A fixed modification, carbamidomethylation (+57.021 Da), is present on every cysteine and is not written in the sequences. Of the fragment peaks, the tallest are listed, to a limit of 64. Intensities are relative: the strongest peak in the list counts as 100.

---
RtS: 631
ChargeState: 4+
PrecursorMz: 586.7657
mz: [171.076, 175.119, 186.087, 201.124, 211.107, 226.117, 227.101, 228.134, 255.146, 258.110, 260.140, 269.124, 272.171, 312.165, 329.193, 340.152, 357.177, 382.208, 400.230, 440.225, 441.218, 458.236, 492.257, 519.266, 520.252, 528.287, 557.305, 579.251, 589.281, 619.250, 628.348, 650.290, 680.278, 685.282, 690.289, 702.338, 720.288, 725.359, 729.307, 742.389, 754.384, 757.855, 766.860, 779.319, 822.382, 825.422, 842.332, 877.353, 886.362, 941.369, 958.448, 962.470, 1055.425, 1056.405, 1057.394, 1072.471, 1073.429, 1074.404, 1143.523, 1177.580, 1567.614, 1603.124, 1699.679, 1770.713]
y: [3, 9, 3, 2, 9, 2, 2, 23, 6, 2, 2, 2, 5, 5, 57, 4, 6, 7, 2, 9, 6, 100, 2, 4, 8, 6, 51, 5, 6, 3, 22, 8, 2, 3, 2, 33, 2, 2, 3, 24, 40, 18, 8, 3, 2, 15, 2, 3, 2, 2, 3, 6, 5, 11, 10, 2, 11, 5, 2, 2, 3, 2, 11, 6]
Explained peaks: y1 175.119 | y2 272.171 | y3 329.193 | y4 458.236 | y5 557.305 | y6 628.348 | y7 742.389 | y9 958.448 | y11 1143.523 | b9 1073.429 | y2-NH3 255.146 | y3-NH3 312.165 | y4-H2O 440.225 | y7-NH3 725.359 | b3-H2O 269.124 | b4-H2O 382.208 | b5-H2O 519.266 | b5-NH3 520.252 | b5-H2O^2 260.140 | b6-NH3 680.278 | b6-H2O^2 340.152 | b8-NH3 941.369 | b9-NH3 1056.405 | b12-NH3^2 685.282 | b15-NH3 1699.679 | b16-NH3 1770.713 | int AN 186.087 | int AVEG 357.177
Interpretation: QSALHCTCDKANSENAVEGPR (confidence 99%)
Modifications: only the fixed ones | Monoisotopic mass: 2343.0332 Da | Error: +0.2 ppm | Share of listed intensity explained: 60% | Bond coverage: 10 of 20 | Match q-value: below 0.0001 | Protein match: DUF7871 domain-containing protein (SMACR_00721, A0A8S9A3T3) | Organism: Sordaria macrospora | Residues whose order the peaks leave open: Q1-D9, A11-N12, S13-E14

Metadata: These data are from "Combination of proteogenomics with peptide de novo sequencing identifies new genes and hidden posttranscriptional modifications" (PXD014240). Sample organism: Sordaria macrospora. The sample: strain: R19027 (wild type); genotype: wild type; genome: PRJNA391581; material: mycelium; time: 7 days; medium: BMM liquid medium; method: trypsin digestion, pH 8. Proteolytic enzyme: trypsin.